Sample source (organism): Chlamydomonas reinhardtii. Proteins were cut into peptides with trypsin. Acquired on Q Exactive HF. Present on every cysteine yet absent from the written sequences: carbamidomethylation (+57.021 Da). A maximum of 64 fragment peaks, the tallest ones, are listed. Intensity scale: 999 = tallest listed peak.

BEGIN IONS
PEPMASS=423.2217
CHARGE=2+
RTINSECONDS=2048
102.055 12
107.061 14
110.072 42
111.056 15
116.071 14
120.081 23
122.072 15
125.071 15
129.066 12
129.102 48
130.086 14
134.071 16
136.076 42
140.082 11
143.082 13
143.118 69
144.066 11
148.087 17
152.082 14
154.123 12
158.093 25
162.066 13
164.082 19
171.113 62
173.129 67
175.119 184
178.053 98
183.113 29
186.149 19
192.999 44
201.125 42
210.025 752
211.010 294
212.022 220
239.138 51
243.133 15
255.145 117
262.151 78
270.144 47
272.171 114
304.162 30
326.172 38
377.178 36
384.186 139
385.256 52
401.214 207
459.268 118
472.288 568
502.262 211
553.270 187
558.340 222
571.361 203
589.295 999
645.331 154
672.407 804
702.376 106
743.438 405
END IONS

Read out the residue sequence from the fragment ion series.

The precursor's neutral mass is 844.429 Da, given m/z 423.2217 and charge 2+.

Beginning at water plus a proton (19.018), read the y ions from the C-terminus:
y1 175.119: +156.101 = R
y2 304.162: +129.043 = E
y3 401.214: +97.052 = P
y4 502.262: +101.048 = T
y5 589.295: +87.033 = S
y6 702.376: +113.081 = L/I
Step from the last y ion to MH+: 143.06 = T with the terminal +42.01

The match is (+42.01)-TISTPER (calculated mass 844.429 Da). The mass differences alone cannot distinguish L from I.

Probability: 0.99
Peak identities: 102.06: E immonium, 116.07: a1, 144.07: b1, 158.09: y1-NH3, 175.12: y1, 239.14: b2-H2O, 304.16: y2, 326.17: b3-H2O, 384.19: y3-NH3, 401.21: y3, 502.26: y4, 589.30: y5, 702.38: y6